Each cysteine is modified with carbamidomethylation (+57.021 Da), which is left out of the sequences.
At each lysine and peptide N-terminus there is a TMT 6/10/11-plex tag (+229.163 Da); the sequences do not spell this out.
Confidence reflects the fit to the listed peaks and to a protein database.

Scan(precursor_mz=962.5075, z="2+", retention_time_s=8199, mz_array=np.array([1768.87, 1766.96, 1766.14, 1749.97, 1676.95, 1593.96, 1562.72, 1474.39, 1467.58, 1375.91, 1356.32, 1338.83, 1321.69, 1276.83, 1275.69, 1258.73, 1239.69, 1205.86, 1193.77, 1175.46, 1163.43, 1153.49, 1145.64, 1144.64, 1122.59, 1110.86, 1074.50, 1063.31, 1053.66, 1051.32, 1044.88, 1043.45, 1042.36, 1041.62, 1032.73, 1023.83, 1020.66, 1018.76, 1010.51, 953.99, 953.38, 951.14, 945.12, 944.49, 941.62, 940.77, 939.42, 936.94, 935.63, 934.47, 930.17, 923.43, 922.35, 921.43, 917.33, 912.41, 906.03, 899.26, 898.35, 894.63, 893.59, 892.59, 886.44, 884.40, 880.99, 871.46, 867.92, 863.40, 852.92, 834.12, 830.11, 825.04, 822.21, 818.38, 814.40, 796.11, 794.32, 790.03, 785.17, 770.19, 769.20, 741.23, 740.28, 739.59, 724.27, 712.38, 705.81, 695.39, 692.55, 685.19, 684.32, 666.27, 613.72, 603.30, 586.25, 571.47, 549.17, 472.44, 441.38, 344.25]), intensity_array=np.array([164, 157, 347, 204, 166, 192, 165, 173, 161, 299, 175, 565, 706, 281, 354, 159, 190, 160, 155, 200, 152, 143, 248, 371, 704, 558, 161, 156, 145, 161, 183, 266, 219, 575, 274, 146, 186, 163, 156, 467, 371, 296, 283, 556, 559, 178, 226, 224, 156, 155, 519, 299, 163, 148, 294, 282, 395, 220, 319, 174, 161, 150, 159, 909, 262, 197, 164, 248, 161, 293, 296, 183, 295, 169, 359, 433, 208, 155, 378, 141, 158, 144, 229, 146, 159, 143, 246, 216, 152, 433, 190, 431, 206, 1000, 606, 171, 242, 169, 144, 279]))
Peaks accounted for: 603.30 (y5); 1053.66 (y9); 1110.86 (y10); 1239.69 (y11); 1338.83 (y12); 1467.58 (y13); 344.25 (b1); 586.25 (b3); 685.19 (b4); 814.40 (b5); 871.46 (b6); 1321.69 (b10); 1749.97 (b14); 1562.72 (y14-H2O); 953.38 (parent-H2O^2)
Possible peptides:
1. NLEVEGFSTDIAMLR, probability 99%
Mods: only the fixed ones
Elemental formula: C81[13C]4H139N20[15N]O27S
Calculated mass: 1922.9975 Da
Backbone bonds with an ion: 8 of 14
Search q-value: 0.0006
Source protein: CCDC77 protein (PAPYR_1818, A0ABQ8UTF5)
Protein positions: 463-477
Taxon: Paratrimastix pyriformis
Observed mass: 1923.000 Da

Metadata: Origin (species): Paratrimastix pyriformis. Recorded for this sample: material: cells; tmt channels: differential centrifugation subcellular fractions (LOPIT). For digestion, trypsin was used. Instrument: Orbitrap Fusion; fragmentation: CID. MS2 resolution: low (0.5 m/z tolerance).